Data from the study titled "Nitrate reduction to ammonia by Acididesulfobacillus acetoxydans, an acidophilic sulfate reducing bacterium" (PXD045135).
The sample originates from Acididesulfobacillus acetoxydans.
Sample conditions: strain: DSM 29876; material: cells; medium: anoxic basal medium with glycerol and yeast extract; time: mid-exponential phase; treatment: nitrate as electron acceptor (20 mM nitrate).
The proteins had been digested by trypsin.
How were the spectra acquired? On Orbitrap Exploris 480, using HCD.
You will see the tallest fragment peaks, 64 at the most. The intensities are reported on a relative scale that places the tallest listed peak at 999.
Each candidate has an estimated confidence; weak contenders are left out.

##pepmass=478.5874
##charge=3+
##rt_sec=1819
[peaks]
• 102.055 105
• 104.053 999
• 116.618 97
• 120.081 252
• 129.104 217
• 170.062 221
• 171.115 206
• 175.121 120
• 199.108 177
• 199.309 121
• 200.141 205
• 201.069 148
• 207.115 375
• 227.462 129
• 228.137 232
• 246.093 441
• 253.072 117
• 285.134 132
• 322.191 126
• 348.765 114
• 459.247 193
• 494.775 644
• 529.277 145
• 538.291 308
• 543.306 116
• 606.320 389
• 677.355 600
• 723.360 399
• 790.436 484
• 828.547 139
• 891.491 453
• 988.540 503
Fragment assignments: 175.121 (y1); 322.191 (y2); 459.247 (y3); 606.320 (y4); 677.355 (y5); 790.436 (y6); 891.491 (y7); 988.540 (y8); 494.775 (y8²⁺); 538.291 (y9²⁺); 246.093 (b2); 529.277 (y9-H2O²⁺); 171.115 (PT-CO internal); 199.108 (PT internal); 200.141 (NL-CO internal); 228.137 (NL internal); 285.134 (FH internal); 104.053 (imm(M)); 120.081 (imm(F))
Best hit: MNLSPTLAFHFR
Match probability: 99%
Chemical formula: C66H100N18O16S | Precursor error: +8.2 ppm | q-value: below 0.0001 | Protein match: Ribonuclease TTHA0252 (DEACI_2522, A0A8S0WGF7) | Protein positions: 147-158 | Residues whose order the peaks leave open: M1-N2